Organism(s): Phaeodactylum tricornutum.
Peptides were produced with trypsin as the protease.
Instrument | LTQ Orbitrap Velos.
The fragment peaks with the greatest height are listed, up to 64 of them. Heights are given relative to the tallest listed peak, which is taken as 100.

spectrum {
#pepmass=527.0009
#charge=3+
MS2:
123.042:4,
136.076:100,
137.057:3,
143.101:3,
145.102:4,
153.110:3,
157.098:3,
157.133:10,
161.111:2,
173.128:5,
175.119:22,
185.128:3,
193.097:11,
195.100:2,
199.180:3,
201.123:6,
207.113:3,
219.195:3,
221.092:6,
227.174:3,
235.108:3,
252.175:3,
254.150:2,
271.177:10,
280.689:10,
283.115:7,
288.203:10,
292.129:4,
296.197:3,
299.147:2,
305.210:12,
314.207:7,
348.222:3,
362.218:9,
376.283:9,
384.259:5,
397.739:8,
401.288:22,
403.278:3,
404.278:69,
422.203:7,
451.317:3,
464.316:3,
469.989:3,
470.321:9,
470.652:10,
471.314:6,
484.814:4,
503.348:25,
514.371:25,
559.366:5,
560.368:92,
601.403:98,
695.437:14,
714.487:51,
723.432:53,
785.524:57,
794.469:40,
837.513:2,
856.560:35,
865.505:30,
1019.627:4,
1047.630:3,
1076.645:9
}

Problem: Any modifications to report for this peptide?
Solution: Yes. To report: an iTRAQ 8-plex tag on the N-terminus.

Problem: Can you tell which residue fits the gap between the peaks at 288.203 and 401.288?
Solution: Observed 113.085, residue mass 113.084, matched to leucine or isoleucine (L/I).

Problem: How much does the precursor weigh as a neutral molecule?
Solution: In daltons, 1577.981, from (m/z − 1.00728) × 3.

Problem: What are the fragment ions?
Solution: y1 +R 175.119; y2 +I 288.203; y3 +L 401.288; y4 +L 514.371; y5 +S 601.403; y6 +L 714.487; y7 +A 785.524; y8 +A 856.560; y9 +Y 1019.627; y10 +G 1076.645; b1 +[+304.2054]-V 404.278; b2 +V 503.348; b3 +G 560.368; b4 +Y 723.432; b5 +A 794.469; b6 +A 865.505; y2-NH3 271.177; y3-NH3 384.259; a1 376.283; a4 695.437; a6 837.513; internal-VG 157.098; internal-AL-CO 157.133; internal-LS-CO 173.128; internal-AL 185.128; internal-GY-CO 193.097; internal-LL-CO 199.180; internal-LS 201.123; internal-YA-CO 207.113; internal-GY 221.092; internal-LL 227.174; internal-YA 235.108; internal-GYA 292.129; internal-LSL-H2O 296.197; internal-LSL 314.207; Imm-Y 136.076; intact tag 305.210

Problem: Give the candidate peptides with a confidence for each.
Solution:
1. [+304.2054]-VVGYAALSLLIR (firm, 99%)

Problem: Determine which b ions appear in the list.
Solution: b1, b2, b3, b4, b5 and b6.

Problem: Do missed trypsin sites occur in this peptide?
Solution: Missed cleavages: none.

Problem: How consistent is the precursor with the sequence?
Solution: Computed m/z 527.0010, giving -0.2 ppm error.